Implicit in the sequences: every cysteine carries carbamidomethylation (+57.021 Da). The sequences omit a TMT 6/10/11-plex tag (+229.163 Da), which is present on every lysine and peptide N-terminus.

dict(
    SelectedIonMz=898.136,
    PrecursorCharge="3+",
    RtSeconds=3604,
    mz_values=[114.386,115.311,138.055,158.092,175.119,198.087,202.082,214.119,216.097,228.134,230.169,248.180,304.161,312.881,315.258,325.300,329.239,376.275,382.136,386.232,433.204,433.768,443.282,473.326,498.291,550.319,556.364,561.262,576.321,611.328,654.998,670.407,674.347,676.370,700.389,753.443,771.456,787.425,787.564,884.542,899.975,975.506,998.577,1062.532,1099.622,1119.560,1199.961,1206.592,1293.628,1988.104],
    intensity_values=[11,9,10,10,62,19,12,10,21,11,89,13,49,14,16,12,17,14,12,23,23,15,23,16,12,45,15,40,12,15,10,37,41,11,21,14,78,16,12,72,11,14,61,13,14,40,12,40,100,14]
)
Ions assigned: y1 +R 175.119, y2 +E 304.161, y3 +E 433.204, y4 +Q 561.262, y5 +I 674.347, y6 +I 787.425, y8 +ST 975.506, y9 +S 1062.532, y10 +G 1119.560, y11 +S 1206.592, y12 +S 1293.628, b1 +V 329.239, b2 +N 443.282, b3 +I 556.364, b4 +N 670.407, b5 +T 771.456, b6 +L 884.542, b7 +N 998.577, b8 +T 1099.622, y1-NH3 158.092, b5-H2O 753.443, internal NT-H2O 198.087, internal SN 202.082, internal NV 214.119, internal NT 216.097, internal NI 228.134, intact tag 230.169
Ranked matches:
1. VNINTLNTSNVSSGSSTIIQEER - 99%
Mods: only the fixed ones; Molecular formula: C108[13C]4H191N32[15N]O43; Monoisotopic mass: 2691.3878 Da; Intensity explained: 73%; Cleavages seen: 19 of 22

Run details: The sample was taken from Oreochromis niloticus niloticus. Protease for the digest: trypsin. Spectra from Q Exactive, fragmentation method HCD.